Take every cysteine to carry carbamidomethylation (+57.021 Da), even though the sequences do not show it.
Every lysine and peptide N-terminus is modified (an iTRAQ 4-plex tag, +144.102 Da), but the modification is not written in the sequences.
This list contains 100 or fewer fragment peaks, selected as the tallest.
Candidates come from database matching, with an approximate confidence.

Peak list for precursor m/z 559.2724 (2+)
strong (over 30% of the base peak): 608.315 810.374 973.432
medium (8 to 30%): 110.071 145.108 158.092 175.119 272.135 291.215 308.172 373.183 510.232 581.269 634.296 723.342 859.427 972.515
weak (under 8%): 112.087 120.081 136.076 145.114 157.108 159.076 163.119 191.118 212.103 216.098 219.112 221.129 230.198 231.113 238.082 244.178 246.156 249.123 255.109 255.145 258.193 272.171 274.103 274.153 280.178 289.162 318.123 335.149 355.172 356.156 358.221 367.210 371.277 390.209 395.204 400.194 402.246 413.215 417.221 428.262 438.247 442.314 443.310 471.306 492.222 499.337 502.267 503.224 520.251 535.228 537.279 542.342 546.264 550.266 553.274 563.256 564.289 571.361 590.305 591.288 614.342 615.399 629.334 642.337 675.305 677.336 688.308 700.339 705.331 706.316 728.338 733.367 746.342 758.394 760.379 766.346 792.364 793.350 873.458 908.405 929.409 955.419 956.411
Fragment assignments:
  112.09 Imm-R-17
  120.08 Imm-F
  136.08 Imm-Y
  145.11 tag ion
  157.11 y1-18
  158.09 y1-17
  175.12 y1
  191.12 AF-28 internal
  216.10 TN internal
  219.11 AF internal
  221.13 FT-28 internal
  231.11 FT-18 internal
  249.12 FT internal
  272.14 y2-17
  274.10 SN[Deamidated]A internal
  280.18 a1
  289.16 y2
  308.17 b1
  367.21 a2
  373.18 y3-17
  390.21 y3
  395.20 b2
  492.22 b3-18
  510.23 b3
  520.25 y4-17
  537.28 y4
  550.27 prec-18(2+)
  553.27 a4
  563.26 b4-18
  581.27 b4
  590.31 y5-18
  591.29 y5-17
  608.32 y5
  700.34 a5
  705.33 y6-18
  706.32 y6-17
  723.34 y6
  728.34 b5
  792.36 y7-18
  793.35 y7-17
  810.37 y7
Potential peptides:
1) YSN[Deamidated]AFTNR | almost certain, 99%
Mods: deamidation on N3; Formula: C46[13C]3H72N13[15N]O16; Theoretical neutral mass: 1116.5322 Da; Mass error: -1.7 ppm; Bond coverage: 7 of 7; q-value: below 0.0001; Protein match: Dolichyl-diphosphooligosaccharide--protein glycosyltransferase subunit MAGT1 (Magt1, Q9CQY5); Residues: 106-113

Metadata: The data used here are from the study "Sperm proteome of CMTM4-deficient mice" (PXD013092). Organism(s): Mus musculus. Protease used: trypsin. Instrument | Q Exactive.